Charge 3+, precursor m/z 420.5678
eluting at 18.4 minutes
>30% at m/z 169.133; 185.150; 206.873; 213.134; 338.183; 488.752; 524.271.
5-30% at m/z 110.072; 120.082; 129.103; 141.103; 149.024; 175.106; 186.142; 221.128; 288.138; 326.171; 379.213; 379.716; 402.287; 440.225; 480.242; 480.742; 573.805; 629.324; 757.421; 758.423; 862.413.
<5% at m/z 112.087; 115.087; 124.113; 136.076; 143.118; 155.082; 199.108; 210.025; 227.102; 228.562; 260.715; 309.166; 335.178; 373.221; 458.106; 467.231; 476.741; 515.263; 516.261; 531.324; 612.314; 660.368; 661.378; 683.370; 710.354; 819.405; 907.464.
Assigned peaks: 338.18 (y2) | 440.23 (y7++) | 488.75 (y8++) | 326.17 (y8+++) | 524.27 (y9++) | 573.81 (y10++) | 862.41 (y7-NH3) | 480.24 (y8-NH3++) | 515.26 (y9-H2O++) | 112.09 (immonium R-NH3) | 136.08 (immonium Y)
Match: LVAPGQAREYR (0.99)
Modifications: none | Elemental formula: C55H90N18O16 | Calculated mass: 1258.6782 Da | Precursor mass error: +2.7 ppm | Bonds covered: 5 of 10 | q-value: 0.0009 | Protein's organism: Pyrococcus furiosus | Residues whose order the peaks leave open: G5-E9, Y10-R11

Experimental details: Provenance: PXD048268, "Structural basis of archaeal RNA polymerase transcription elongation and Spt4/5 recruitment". Sample: Pyrococcus furiosus. The sample: material: His-tag affinity eluate from cell lysate; genotype: His-tagged rpoD (RNA polymerase subunit D); treatment: pulldown bait: His-tagged RNA polymerase; time: 12 hours growth; medium: half-strength SME with yeast extract, peptone, pyruvate; setting: 95 °C, anaerobic. Protease: trypsin. The mass spectrometer used for acquisition was Q Exactive HF.